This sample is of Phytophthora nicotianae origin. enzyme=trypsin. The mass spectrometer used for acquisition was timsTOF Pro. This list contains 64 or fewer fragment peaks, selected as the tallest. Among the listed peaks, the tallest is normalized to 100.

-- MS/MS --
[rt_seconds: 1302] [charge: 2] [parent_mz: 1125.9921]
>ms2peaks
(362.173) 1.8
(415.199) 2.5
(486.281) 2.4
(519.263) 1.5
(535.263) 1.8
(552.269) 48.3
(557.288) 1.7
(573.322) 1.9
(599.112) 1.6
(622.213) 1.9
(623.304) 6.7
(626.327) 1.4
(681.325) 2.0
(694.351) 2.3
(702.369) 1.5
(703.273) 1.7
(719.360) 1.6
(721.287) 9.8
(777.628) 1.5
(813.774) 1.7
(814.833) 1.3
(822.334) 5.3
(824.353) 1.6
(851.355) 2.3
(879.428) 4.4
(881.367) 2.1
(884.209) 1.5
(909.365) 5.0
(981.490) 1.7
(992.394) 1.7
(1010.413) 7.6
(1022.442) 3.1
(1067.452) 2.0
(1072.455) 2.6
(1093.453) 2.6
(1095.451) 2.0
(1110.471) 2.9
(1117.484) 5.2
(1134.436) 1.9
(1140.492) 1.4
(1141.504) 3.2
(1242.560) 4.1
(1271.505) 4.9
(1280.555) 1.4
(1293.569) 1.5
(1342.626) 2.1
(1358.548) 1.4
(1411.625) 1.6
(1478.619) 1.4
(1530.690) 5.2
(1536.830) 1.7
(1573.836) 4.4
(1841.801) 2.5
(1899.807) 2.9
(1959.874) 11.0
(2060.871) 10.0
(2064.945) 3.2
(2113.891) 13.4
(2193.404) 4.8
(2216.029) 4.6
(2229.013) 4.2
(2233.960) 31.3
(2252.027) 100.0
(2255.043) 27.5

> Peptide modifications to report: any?
Yes. To report: carbamidomethylation on C6 and carbamidomethylation on C12.

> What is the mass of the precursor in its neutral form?
Taking the proton mass 1.00728 off the m/z and then multiplying by 2 gives 2249.970 Da.

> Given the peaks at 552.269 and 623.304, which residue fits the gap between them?
The spacing comes out at 71.035. That corresponds to alanine (A), residue mass 71.037.

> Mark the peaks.
552.27 is y5 | 623.30 is y6 | 694.35 is y7 | 879.43 is y9 | 1140.49 is y11 | 1342.63 is y13 | 1530.69 is y15 | 622.21 is b6 | 721.29 is b7 | 822.33 is b8 | 909.37 is b9 | 1010.41 is b10 | 1271.51 is b12 | 2060.87 is b20 | 1411.63 is y14-H2O | 1959.87 is y19-H2O | 703.27 is b7-H2O | 992.39 is b10-H2O | 1093.45 is b11-H2O | 2113.89 is b21-H2O | 881.37 is a9 | 1117.48 is precursor-NH3++ | 362.17 is internal-PYT

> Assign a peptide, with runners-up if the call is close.
SDASTC[+57.0215]VTSTTC[+57.0215]TGQAAPYTAT (0.99)

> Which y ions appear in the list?
y5, y6, y7, y9, y11, y13 and y15.

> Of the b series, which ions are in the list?
b6, b7, b8, b9, b10, b12 and b20.